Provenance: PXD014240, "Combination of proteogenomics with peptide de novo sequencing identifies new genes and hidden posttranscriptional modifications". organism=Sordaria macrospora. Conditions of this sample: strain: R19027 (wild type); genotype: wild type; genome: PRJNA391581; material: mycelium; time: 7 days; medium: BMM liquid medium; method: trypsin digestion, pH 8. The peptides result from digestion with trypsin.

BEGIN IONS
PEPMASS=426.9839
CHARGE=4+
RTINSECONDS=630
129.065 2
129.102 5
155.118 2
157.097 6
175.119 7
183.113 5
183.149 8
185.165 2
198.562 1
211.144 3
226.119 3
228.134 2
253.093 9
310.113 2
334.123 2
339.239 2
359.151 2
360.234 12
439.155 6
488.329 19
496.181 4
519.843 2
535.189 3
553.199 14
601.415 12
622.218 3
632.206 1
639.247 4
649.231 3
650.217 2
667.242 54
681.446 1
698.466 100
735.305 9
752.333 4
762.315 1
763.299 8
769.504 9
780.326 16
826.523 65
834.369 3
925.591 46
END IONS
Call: DHGEGGNIVGAPLKGKR
Probability correct: 98%
Mass error: -0.1 ppm; Cleavages seen: 14 of 16; Neutral mass: 1703.906 Da
Ions assigned:
ion	m/z
y1	175.119
y3	360.234
y4	488.329
y5	601.415
y6	698.466
y7	769.504
y8	826.523
y9	925.591
y10^2	519.843
b2	253.093
b3	310.113
b4	439.155
b5	496.181
b6	553.199
b7	667.242
b7^2	334.123
b8	780.326
b6-18	535.189
b7-18	649.231
b7-17	650.217
b8-18	762.315
b8-17	763.299
a7	639.247
a8	752.333
int. GA	129.065
int. VG-28	129.102
int. VG	157.097
int. PL-28	183.149
int. PL	211.144
int. GAP	226.119
int. NI	228.134
int. PLK	339.239